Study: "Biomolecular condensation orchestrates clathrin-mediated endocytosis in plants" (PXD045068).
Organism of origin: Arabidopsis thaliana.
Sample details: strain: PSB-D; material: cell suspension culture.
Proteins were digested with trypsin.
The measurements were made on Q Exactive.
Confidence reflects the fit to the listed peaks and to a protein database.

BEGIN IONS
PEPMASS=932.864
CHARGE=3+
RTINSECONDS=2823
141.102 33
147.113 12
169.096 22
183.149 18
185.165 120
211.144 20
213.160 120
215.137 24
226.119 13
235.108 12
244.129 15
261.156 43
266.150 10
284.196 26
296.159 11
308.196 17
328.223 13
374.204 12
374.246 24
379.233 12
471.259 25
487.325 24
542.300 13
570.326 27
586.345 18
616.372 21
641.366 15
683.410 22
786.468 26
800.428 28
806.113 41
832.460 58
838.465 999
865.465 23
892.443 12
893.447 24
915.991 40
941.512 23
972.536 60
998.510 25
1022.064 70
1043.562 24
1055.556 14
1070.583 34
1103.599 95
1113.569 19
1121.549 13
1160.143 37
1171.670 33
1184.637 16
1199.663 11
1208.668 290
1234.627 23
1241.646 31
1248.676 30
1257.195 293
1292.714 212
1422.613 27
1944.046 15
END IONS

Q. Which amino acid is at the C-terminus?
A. Lysine, symbol K.

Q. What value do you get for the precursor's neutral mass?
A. The value is 2795.570 Da, the product of (m/z − 1.00728) and 3.

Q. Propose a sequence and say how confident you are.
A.
  LVAPPLYVLTTQTLDKEQGIEILNK [high]

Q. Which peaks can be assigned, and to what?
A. 838.465 = y22+++, 1257.195 = y22++, 1208.668 = y21++, 1292.714 = y23++, 213.160 = b2, 185.165 = a2, 1103.599 = y19++, 1022.064 = y18++, 972.536 = y17++, 261.156 = y2, 915.991 = y16++, 1160.143 = y20++, 141.102 = internal AP-CO, 1171.670 = y10, 1248.676 = y22-NH3++, 570.326 = internal PPLYV, 284.196 = b3, 786.468 = y7, 471.259 = internal PPLY, 487.325 = y4, 215.137 = internal LT, 374.246 = y3, 1043.562 = y9, 865.465 = y15++, 683.410 = internal PPLYVL, 169.096 = internal AP, 616.372 = y5, 211.144 = internal PL, 183.149 = internal PL-CO, 586.345 = y10++, 308.196 = internal PPL, 244.129 = y2-NH3, 1944.046 = y17, 374.204 = internal PLY, 147.113 = y1, 379.233 = internal APPL, 1199.663 = y21-H2O++, 266.150 = internal APP